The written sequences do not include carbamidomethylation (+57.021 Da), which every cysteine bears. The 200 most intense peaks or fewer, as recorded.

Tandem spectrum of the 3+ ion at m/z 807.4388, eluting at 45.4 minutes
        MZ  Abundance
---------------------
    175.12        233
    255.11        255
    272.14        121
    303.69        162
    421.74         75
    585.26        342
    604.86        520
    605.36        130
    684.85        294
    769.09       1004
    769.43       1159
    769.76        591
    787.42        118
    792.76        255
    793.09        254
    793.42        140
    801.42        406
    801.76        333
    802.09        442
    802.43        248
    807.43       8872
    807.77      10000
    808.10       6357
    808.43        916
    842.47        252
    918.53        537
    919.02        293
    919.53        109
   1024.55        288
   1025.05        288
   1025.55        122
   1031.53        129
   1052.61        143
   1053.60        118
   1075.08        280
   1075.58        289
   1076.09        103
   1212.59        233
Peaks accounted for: y1 175.12; y8 842.47; y8(2+) 421.74; y10 1052.61; y11(2+) 604.86; y18(2+) 918.53; y20(2+) 1024.55; y21(2+) 1075.08; y22(3+) 769.09; b2 272.14; b5 585.26; b12 1212.59; b13(2+) 684.85; b20(2+) 1031.53; b2-NH3 255.11; p(3+) 807.43; y11(2+) isotope 605.36; y22(3+) isotope 769.43; y22(3+) 2nd isotope 769.76; p(3+) isotope 807.77; p(3+) 2nd isotope 808.10; p(3+) 3rd isotope 808.43; y20(2+) isotope 1025.05; y20(2+) 2nd isotope 1025.55; y10 isotope 1053.60; y21(2+) isotope 1075.58
Candidates:
- DRTPDATAGVLDRPIPGISEAIR (prob. 0.90)
PTMs: none | Error: +5.2 ppm | Intensity explained: 92% | Cleavages seen: 9 of 22 | Source protein: Molybdenum cofactor biosynthesis protein (RAM_42715, A0A9R0UDL9) | Residues: 84-106 | Organism: Amycolatopsis mediterranei | Measured neutral mass: 2419.295 Da

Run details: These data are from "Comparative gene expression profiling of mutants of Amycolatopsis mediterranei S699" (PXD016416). The biological source of the sample is Amycolatopsis mediterranei S699. Conditions of this sample: material: cells. Protein digestion was performed with trypsin. Tandem mass spectra were obtained on Q Exactive.